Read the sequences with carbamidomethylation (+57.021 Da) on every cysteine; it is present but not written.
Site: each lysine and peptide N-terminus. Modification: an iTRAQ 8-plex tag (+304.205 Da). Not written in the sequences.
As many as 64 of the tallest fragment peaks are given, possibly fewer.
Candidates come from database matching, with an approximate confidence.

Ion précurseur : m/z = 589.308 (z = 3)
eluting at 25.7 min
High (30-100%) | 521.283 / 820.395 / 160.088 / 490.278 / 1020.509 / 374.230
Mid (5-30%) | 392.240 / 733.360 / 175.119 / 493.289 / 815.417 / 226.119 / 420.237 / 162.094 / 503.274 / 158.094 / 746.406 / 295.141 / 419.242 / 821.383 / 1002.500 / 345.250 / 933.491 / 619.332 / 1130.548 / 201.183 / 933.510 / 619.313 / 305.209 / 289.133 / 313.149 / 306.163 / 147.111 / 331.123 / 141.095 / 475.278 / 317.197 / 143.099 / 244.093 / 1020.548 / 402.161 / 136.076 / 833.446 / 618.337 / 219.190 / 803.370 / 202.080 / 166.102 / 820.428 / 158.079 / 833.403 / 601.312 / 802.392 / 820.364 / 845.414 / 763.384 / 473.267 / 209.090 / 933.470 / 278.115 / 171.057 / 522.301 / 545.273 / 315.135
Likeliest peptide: SEPQSLSNEALMR
Assignment confidence: 0.90
Also possible: -
Modified residues: only the fixed ones
Share of listed intensity explained: 65%
Bonds covered: 12 of 12
Source protein: Diablo IAP-binding mitochondrial protein (Diablo, Q9JIQ3)
Measured neutral mass: 1764.902 Da
Peaks accounted for: 521.283 b(2), 820.395 y(7), 490.278 y(4), 1020.509 y(9), 392.240 b(1), 733.360 y(6), 175.119 y(1), 493.289 a(2), 815.417 b(5)-18, 226.119 internal PQ, 503.274 b(2)-18, 158.094 y(1)-17, 746.406 b(4), 295.141 internal PQS-18, 419.242 y(3), 1002.500 y(9)-18, 933.491 y(8), 619.332 y(5), 1130.548 b(8)-17, 305.209 cleaved tag, 289.133 y(2)-17, 313.149 internal PQS, 306.163 y(2), 331.123 internal SNE, 244.093 internal NE, 402.161 internal SNEA, 833.446 b(5), 618.337 b(3), 803.370 y(7)-17, 202.080 internal SN, 601.312 y(5)-18, 802.392 y(7)-18

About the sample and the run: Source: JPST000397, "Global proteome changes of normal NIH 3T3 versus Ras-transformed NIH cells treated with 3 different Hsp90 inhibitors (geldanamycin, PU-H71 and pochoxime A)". Species: Mus musculus. Experimental condition: material: cultured fibroblast cells; time: 24 h treatment; medium: DMEM with 10% fetal bovine serum; mixed in run: normal NIH-3T3 and Ras-transformed NIH-3T3 cells treated with vehicle (DMSO), geldanamycin, PU-H71 or pochoxime A. Peptides were produced with trypsin as the protease. Run on TripleTOF 5600.